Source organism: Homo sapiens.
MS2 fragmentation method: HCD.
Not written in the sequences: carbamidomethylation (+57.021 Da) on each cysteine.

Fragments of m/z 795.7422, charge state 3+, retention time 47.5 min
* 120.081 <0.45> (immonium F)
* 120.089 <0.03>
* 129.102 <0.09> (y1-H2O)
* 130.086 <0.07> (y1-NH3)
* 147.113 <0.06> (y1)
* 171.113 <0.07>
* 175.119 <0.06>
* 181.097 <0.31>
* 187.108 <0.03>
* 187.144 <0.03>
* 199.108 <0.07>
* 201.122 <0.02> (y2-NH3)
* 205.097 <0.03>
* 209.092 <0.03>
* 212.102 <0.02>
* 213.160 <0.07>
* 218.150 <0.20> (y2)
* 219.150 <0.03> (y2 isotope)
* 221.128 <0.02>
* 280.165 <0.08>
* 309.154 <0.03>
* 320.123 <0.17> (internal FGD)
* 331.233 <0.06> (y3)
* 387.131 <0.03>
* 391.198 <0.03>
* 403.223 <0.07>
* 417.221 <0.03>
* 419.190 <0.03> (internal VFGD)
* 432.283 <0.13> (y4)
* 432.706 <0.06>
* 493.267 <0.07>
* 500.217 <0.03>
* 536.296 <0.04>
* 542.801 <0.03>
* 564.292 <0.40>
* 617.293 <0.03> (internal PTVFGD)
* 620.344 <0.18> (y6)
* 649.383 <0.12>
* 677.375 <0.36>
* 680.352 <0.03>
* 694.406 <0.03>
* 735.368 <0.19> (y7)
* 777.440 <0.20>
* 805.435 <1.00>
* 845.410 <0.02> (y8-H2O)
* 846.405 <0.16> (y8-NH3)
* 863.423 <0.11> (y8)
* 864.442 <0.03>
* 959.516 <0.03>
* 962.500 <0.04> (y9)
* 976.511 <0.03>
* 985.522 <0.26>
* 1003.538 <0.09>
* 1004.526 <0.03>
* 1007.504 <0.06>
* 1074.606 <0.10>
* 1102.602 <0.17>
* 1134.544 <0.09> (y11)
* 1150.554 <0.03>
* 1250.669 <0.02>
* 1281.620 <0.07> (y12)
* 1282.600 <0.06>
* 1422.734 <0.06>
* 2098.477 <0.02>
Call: [Acetyl]-RGYFIQPTVFGDVQDGMTIAK
Match confidence: very likely
Precursor mass error: +8.9 ppm | Bond coverage: 10 of 20 | Protein: Aldehyde dehydrogenase, mitochondrial (ALDH2, P05091) | Position in protein: 394-414 | Protein's organism: Homo sapiens | Observed mass: 2384.205 Da